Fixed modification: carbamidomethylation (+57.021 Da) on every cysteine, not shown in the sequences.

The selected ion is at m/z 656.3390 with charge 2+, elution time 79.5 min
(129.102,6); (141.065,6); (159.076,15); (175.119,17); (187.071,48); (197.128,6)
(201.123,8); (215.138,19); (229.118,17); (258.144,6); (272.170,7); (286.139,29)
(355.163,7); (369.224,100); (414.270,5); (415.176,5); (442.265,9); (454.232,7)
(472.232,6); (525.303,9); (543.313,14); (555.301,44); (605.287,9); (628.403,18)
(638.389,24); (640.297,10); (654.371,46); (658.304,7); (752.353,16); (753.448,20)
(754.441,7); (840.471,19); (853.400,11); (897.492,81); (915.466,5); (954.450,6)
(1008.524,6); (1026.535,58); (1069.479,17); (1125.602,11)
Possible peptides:
1. GEVEGSVVWPPR 99%
Monoisotopic mass: 1310.6619 Da | Explained intensity: 70% | Bonds covered: 9 of 11 | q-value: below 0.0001 | Stretches of unproven order: G1-E2, S6-V7
Fragment assignments:
(129.102,6) (unknown); (141.065,6) (unknown); (159.076,15) (a2); (175.119,17) (y1); (187.071,48) (b2); (197.128,6) (unknown)
(201.123,8) (internal EV-CO); (215.138,19) (unknown); (229.118,17) (internal EV); (258.144,6) (a3); (272.170,7) (y2); (286.139,29) (b3)
(355.163,7) (unknown); (369.224,100) (y3); (414.270,5) (unknown); (415.176,5) (unknown); (442.265,9) (unknown); (454.232,7) (unknown)
(472.232,6) (unknown); (525.303,9) (unknown); (543.313,14) (unknown); (555.301,44) (y4); (605.287,9) (unknown); (628.403,18) (unknown)
(638.389,24) (unknown); (640.297,10) (b7-H2O); (654.371,46) (y5); (658.304,7) (b7); (752.353,16) (unknown); (753.448,20) (unknown)
(754.441,7) (unknown); (840.471,19) (y7); (853.400,11) (unknown); (897.492,81) (y8); (915.466,5) (unknown); (954.450,6) (unknown)
(1008.524,6) (y9-H2O); (1026.535,58) (y9); (1069.479,17) (unknown); (1125.602,11) (y10)
Probably co-isolated: EIDTTFSDIDR, 2+, precursor 656.31. Ions: y5 605.29, y6 752.35, y7 853.40, y8 954.45, y9 1069.48

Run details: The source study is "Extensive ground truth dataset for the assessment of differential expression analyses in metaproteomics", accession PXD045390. Enzyme: trypsin. Setup: Orbitrap Exploris 480, HCD.